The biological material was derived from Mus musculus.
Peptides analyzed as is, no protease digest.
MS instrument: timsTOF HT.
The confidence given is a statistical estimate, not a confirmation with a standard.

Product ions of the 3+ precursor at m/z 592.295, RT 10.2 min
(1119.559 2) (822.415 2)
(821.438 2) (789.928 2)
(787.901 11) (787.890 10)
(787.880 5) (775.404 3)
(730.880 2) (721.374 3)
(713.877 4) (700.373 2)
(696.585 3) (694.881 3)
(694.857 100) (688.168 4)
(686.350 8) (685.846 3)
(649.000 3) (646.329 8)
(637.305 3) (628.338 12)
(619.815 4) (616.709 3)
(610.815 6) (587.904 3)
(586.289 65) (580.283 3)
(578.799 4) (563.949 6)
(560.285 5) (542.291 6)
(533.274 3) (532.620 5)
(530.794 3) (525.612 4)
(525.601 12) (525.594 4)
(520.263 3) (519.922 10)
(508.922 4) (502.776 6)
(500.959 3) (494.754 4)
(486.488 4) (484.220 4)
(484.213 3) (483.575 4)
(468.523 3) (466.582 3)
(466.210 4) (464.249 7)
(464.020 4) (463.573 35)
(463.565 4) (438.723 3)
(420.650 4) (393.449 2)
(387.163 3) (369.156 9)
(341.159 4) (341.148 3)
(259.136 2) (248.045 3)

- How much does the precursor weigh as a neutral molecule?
  The value is 1773.863 Da, the product of (m/z − 1.00728) and 3.

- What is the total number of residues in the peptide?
  15 amino acid residues.

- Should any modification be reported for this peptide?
  No.

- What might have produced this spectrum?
  - EAWPATDKTKREEVD (prob. 0.99)

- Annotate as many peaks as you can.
  369.156 [b_3-H2O]; 387.163 [b_3]; 438.723 [y_7^2]; 463.573 [y_12^3]; 466.210 [b_4-H2O]; 484.220 [b_4]; 502.776 [y_8^2]; 525.601 [y_13^3]; 560.285 [y_9^2]; 586.289 [prec-H2O^3]; 610.815 [y_10^2]; 646.329 [y_11^2]; 685.846 [y_12-H2O^2]; 686.350 [y_12-NH3^2]; 694.857 [y_12^2]; 775.404 [y_6]; 787.890 [y_13^2]; 1119.559 [y_9]